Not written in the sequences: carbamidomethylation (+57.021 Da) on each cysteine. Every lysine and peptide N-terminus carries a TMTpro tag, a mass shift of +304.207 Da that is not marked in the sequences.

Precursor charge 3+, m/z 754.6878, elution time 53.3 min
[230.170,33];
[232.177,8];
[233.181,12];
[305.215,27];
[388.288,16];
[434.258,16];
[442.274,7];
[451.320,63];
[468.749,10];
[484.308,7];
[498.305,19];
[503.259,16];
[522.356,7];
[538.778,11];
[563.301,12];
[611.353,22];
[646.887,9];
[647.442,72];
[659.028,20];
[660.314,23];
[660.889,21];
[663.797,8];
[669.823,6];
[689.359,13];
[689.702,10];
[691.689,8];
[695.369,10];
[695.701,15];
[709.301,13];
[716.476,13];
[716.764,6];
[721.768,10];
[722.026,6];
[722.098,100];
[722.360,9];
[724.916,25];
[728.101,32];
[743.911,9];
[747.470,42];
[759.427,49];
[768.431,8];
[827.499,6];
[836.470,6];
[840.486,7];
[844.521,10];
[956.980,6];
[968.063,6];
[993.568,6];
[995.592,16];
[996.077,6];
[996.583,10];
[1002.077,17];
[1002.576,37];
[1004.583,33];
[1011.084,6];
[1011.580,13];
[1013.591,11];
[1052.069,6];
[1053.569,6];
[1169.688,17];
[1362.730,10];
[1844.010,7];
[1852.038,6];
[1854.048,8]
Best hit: LCSRDS(ph)ACT(ph)PGAAK
Estimated probability: 0.85
Other possibilities: nothing close
Modified residues: phosphorylation on S6 and phosphorylation on T9; Chemical formula: C74[13C]14H152N22[15N]4O34P2S2; Precursor mass error: +8.1 ppm; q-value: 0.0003; From protein: Potassium/sodium hyperpolarization-activated cyclic nucleotide-gated channel 2 (Hcn2, O88703); Position in protein: 62-75; Protein's organism: Mus musculus
Labelled peaks:
451.32 y1+
522.36 y2+
747.47 y5+
468.75 b5++
503.26 b6-H3PO4++
538.78 b7-H3PO4++
709.30 b9-H3PO4++
722.03 p-H3PO4+++
305.22 intact tag
722.36 p-H3PO4+++ isotope

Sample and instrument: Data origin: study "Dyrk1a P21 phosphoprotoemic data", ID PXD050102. The sample was sourced from Mus musculus. Recorded for this sample: material: whole brain; time: postnatal day 21; extract: phosphopeptide immunoaffinity enrichment. Digestion: trypsin. Instrument: Orbitrap Fusion, HCD.